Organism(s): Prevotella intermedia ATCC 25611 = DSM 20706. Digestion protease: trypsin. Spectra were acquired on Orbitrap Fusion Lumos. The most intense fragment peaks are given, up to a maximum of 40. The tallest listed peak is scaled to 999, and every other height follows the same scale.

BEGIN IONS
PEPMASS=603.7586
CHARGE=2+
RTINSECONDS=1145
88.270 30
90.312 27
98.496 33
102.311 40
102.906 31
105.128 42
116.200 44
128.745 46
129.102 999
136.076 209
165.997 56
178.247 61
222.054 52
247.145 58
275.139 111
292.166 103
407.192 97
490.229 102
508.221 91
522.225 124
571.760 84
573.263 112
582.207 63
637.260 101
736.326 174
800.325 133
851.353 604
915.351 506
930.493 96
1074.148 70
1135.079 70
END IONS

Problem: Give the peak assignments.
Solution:
- immonium Y, 136.076
- b2-NH3, 275.139
- b2, 292.166
- b3, 407.192
- y8-CH4SO^2, 490.229
- y4, 508.221
- y8^2, 522.225
- precursor-CH4SO^2, 571.760
- y5-CH4SO, 573.263
- y5, 637.260
- y6-CH4SO, 736.326
- y6, 800.325
- y7-CH4SO, 851.353
- y7, 915.351

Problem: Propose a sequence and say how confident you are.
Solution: {"YKDYEEGM(ox)R": "99%"}

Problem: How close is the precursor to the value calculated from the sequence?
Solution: Error in ppm: +0.3 (calculated m/z 603.7584).